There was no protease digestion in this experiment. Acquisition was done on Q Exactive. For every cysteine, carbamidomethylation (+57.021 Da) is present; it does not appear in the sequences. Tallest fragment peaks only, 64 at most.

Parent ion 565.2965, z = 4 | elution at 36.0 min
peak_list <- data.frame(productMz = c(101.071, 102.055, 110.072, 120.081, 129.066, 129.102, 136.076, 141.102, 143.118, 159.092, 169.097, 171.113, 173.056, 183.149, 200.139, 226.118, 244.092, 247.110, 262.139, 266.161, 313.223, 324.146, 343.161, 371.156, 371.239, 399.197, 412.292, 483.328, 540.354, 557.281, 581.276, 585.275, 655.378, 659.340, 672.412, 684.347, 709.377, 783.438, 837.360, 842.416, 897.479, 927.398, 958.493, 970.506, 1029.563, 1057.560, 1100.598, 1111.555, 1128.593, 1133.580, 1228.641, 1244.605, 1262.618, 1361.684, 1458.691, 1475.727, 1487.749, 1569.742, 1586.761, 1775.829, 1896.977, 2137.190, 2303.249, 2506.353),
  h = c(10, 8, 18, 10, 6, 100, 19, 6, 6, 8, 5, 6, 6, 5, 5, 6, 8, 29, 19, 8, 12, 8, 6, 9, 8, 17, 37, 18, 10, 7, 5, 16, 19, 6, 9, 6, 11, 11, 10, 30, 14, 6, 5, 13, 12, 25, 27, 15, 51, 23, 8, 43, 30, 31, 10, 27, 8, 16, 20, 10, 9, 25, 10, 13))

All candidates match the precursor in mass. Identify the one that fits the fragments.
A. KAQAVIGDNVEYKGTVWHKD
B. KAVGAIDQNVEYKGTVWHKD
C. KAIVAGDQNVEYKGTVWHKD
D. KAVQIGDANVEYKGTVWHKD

Result: C, KAIVAGDQNVEYKGTVWHKD. b and y ions matched to peaks: 13 for A, 15 for B, 19 for C and 14 for D.

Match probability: 99%
Labelled peaks: Q immonium = 101.071 | E immonium = 102.055 | H immonium = 110.072 | int. AG = 129.066 | Y immonium = 136.076 | int. VA-CO = 143.118 | W immonium = 159.092 | int. VA = 171.113 | int. GD = 173.056 | b2 = 200.139 | int. DQ = 244.092 | y2 = 262.139 | int. HK = 266.161 | b3 = 313.223 | int. WH = 324.146 | int. NVE = 343.161 | y3 = 399.197 | b4 = 412.292 | b5 = 483.328 | b6 = 540.354 | y4 = 585.275 | b7 = 655.378 | y5 = 684.347 | b8 = 783.438 | y7 = 842.416 | b9 = 897.479 | y8 = 970.506 | y9 = 1133.580 | y10-H2O = 1244.605 | y10 = 1262.618 | y11 = 1361.684 | y12-NH3 = 1458.691 | y12 = 1475.727 | y13-NH3 = 1586.761 | y15 = 1775.829